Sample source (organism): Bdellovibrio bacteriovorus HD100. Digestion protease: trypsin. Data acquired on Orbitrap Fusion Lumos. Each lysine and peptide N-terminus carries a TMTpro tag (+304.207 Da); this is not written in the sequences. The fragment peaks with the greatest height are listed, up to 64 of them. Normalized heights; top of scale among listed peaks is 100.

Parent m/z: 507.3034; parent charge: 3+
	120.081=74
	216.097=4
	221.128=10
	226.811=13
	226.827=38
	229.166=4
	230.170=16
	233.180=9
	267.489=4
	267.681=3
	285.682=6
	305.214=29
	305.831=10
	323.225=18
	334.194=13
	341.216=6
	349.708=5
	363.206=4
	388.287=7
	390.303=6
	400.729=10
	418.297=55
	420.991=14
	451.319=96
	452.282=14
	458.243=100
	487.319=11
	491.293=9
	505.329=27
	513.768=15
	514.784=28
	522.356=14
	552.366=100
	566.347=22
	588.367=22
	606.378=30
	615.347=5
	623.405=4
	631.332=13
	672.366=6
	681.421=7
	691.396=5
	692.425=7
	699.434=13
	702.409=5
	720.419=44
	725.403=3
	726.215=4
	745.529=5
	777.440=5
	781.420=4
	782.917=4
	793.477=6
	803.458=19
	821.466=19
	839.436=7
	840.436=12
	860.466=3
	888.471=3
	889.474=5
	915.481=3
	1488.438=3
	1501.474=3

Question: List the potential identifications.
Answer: ISTNTFTK
Est. probability: 99%

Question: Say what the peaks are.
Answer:
- 451.319: y1
- 552.366: y2
- 699.434: y3
- 418.297: b1
- 505.329: b2
- 606.378: b3
- 720.419: b4
- 821.466: b5
- 267.681: y2-H2O²⁺
- 681.421: y3-H2O
- 341.216: y3-H2O²⁺
- 487.319: b2-H2O
- 588.367: b3-H2O
- 702.409: b4-H2O
- 803.458: b5-H2O
- 390.303: a1
- 692.425: a4
- 793.477: a5
- 216.097: internal-TN
- 120.081: imm. F
- 305.214: cleaved tag

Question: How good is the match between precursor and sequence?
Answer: The error is -1.3 ppm relative to the theoretical m/z of 507.3040.

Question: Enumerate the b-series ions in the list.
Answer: b1, b2, b3, b4 and b5.

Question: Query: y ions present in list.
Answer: y1, y2 and y3.

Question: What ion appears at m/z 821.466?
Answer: Assignment for m/z 821.466: b5, i.e. the first 5 residues (ISTNT), charge 1+.